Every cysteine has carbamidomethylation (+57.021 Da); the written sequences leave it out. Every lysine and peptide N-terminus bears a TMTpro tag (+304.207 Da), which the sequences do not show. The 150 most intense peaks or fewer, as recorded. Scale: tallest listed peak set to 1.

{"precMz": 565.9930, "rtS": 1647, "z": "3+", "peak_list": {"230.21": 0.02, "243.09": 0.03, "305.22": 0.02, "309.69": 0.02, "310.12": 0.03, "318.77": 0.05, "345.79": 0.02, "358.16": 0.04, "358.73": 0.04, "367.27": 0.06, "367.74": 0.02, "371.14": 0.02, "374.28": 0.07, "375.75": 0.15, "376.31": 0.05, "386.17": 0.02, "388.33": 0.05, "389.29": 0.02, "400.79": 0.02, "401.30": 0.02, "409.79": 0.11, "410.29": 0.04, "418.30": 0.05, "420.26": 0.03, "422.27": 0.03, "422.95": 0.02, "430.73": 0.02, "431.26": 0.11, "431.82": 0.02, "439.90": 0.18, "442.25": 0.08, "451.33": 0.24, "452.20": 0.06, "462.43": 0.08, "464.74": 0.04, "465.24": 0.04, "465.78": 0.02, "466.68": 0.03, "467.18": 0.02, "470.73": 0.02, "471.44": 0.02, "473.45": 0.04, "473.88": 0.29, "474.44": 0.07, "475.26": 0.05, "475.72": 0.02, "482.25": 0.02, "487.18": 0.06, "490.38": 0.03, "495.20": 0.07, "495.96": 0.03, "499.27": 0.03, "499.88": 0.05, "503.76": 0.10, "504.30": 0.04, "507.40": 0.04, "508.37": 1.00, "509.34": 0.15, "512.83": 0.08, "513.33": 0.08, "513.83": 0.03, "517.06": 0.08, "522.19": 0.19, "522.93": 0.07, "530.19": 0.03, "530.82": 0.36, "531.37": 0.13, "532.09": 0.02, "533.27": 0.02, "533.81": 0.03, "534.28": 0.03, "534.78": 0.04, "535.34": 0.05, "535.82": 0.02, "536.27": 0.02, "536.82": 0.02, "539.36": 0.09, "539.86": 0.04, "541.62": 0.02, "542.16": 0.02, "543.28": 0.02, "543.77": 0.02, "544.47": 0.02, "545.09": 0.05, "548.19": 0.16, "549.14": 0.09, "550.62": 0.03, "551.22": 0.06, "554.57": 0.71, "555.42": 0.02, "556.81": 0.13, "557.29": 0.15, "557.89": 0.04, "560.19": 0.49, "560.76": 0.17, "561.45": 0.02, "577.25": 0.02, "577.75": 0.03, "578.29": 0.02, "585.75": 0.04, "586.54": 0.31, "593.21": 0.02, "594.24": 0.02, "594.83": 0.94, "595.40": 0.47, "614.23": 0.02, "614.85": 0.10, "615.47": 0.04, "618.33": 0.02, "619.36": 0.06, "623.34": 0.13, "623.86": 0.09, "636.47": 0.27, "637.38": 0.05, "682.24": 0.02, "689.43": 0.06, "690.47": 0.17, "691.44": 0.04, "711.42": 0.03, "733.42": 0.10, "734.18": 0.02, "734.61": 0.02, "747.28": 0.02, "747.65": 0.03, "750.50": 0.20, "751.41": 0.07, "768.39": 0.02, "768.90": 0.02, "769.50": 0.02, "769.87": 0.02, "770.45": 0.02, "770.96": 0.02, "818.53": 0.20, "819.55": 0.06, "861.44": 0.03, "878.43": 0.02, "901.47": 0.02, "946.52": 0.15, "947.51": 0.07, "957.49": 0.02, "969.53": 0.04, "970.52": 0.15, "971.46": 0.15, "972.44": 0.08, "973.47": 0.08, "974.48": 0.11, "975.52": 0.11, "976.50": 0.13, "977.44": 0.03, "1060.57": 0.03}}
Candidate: FGGAPAGPAGTGK [40%]; alternatively NGDIGGQIWK [10%]
Another sequence also explains some of the peaks.
Assignments for the leading candidate: y1 451.33 | y2 508.37 | p-18^3 560.19 | b11^2 or y11^2 594.83 | b12^2 or y12^2 623.34

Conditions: The biological material was derived from Homo sapiens. Sample conditions: material: cultured cells; mixed conditions: mesothelioma patient-derived cell lines 7T, 8T, 13T and healthy primary control cells. Proteolysis: trypsin. Measured on Orbitrap Fusion Lumos (CID). The fragment scans are low resolution (about ±0.5 m/z).